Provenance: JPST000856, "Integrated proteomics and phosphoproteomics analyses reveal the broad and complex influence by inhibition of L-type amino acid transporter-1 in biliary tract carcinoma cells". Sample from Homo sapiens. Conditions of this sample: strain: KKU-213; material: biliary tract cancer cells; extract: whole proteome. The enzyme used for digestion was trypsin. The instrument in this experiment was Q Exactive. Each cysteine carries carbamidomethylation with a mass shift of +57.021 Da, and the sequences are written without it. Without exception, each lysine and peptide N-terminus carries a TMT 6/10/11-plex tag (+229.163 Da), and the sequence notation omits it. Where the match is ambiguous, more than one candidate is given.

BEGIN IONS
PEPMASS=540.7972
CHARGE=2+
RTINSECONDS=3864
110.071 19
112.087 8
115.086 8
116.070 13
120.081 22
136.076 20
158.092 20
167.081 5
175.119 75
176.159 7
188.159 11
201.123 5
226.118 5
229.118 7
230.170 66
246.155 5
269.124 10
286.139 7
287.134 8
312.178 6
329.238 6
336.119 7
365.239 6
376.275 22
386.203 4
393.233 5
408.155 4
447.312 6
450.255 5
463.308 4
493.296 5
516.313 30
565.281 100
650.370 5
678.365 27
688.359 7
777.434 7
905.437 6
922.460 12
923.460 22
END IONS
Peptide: YGDIVER, confident, 99%
Precursor error: -1.4 ppm; Explained intensity: 67%; Bonds covered: 6 of 6; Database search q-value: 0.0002; Protein: DNA-directed RNA polymerase III subunit RPC1 (POLR3A, O14802); Residues: 446-452; Taxon: Homo sapiens; Order not shown by the fragments: none
Ion assignments: {"565.281": "b3+", "175.119": "y1+", "230.170": "whole tag", "516.313": "y4+", "678.365": "b4+", "158.092": "y1-NH3+", "136.076": "Y immonium", "112.087": "R-NH3 immonium", "287.134": "y2-NH3+", "688.359": "y6+", "777.434": "b5+", "286.139": "int. GDI", "229.118": "int. DI", "365.239": "a1+", "393.233": "b1+", "650.370": "a4+", "450.255": "b2+", "201.123": "int. DI-CO", "386.203": "y3-NH3+"}